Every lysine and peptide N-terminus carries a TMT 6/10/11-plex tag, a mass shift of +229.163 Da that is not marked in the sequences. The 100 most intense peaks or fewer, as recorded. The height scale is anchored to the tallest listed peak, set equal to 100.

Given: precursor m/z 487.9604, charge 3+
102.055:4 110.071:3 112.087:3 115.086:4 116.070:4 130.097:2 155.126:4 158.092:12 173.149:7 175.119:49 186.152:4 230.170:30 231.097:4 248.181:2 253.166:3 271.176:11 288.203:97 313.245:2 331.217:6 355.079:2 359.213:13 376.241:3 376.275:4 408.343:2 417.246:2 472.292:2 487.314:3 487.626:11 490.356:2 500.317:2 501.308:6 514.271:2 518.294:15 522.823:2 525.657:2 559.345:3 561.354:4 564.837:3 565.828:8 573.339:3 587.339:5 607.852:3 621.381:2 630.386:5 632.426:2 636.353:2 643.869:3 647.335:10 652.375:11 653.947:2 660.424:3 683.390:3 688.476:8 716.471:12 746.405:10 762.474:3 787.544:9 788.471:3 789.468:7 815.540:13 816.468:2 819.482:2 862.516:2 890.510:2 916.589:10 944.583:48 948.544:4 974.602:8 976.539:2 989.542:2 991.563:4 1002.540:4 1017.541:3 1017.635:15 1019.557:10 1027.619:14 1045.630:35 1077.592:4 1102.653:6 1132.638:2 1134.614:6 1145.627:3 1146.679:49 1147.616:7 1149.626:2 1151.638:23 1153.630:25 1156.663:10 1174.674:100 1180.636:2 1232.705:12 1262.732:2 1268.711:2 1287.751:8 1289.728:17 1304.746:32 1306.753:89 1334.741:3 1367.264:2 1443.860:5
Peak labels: 102.055 -> immonium E, 112.087 -> immonium R-17, 158.092 -> y1-17, 175.119 -> y1, 230.170 -> cleaved tag, 231.097 -> int ET, 271.176 -> y2-17, 288.203 -> y2, 331.217 -> a1, 359.213 -> b1, 417.246 -> y3, 518.294 -> y4, 647.335 -> y5, 688.476 -> a2, 716.471 -> b2, 746.405 -> y6, 787.544 -> a3, 815.540 -> b3, 916.589 -> a4, 944.583 -> b4, 1017.635 -> a5, 1027.619 -> b5-18, 1045.630 -> b5, 1146.679 -> a6, 1156.663 -> b6-18, 1174.674 -> b6, 1287.751 -> b7
Hits:
1. EKVETELR, 0.99
Molecular formula: C58[13C]8H114N14[15N]2O20
Monoisotopic mass: 1460.8604 Da
Precursor error: -0.7 ppm
Intensity explained: 58%
Bond coverage: 7 of 7
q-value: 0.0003
Taxon: Canis lupus
Precursor neutral mass: 1460.859 Da
Stretches of unproven order: none

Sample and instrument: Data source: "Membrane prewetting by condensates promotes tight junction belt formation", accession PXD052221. This one is from Canis lupus familiaris. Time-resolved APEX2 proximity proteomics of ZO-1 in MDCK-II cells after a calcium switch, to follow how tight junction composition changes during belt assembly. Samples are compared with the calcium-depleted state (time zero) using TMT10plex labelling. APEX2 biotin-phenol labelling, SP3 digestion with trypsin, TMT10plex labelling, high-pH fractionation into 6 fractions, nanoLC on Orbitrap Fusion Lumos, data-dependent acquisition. Cleaved with trypsin. Spectra were acquired on Orbitrap Fusion Lumos.